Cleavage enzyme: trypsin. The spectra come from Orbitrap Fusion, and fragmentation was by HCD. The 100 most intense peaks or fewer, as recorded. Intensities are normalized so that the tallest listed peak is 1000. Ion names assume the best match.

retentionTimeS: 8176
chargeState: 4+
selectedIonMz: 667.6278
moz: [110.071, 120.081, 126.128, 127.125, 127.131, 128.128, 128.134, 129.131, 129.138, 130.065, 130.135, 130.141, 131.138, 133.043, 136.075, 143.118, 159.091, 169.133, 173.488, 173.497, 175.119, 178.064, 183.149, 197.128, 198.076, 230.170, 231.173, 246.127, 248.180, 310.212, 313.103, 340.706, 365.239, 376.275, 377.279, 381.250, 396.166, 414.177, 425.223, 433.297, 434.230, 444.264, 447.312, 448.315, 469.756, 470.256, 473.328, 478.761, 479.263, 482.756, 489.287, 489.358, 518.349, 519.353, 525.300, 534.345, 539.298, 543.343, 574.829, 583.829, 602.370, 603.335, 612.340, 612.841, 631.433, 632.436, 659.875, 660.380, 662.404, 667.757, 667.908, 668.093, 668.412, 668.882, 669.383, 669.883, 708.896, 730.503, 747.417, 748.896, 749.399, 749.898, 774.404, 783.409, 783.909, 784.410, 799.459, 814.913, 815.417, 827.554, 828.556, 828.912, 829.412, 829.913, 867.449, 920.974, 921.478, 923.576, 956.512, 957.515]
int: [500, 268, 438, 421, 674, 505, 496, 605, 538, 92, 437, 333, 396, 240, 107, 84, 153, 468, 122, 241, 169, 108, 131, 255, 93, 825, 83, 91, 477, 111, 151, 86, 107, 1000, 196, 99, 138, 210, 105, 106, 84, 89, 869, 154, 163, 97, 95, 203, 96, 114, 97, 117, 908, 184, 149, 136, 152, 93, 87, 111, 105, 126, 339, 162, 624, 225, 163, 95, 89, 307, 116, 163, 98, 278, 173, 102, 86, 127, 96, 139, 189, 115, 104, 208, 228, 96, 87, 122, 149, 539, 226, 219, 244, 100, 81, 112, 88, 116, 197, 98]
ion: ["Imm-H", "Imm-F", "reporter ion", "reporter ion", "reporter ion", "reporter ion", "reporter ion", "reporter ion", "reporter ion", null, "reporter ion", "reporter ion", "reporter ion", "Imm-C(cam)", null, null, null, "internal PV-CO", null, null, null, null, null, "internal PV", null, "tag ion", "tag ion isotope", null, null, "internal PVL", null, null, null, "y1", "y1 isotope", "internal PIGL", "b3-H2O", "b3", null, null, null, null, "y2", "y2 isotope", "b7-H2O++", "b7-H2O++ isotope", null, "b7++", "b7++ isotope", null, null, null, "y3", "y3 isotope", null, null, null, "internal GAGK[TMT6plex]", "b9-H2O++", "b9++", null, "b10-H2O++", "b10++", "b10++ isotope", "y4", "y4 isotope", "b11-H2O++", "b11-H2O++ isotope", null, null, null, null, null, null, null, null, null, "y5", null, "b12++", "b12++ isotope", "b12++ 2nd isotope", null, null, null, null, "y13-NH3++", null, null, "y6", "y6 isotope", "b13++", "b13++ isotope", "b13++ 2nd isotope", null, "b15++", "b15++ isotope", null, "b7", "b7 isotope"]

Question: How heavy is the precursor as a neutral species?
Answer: 2666.482 Da; that is (m/z − 1.00728) times 4.

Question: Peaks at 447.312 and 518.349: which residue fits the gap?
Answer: The difference is 71.037, which corresponds to alanine (A), residue mass 71.037.

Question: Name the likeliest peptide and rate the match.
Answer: EFHGAGK[TMT6plex]PIGLC[Carbamidomethyl]C[Carbamidomethyl]IAPVLAAK[TMT6plex]
Conf.: secure, 99%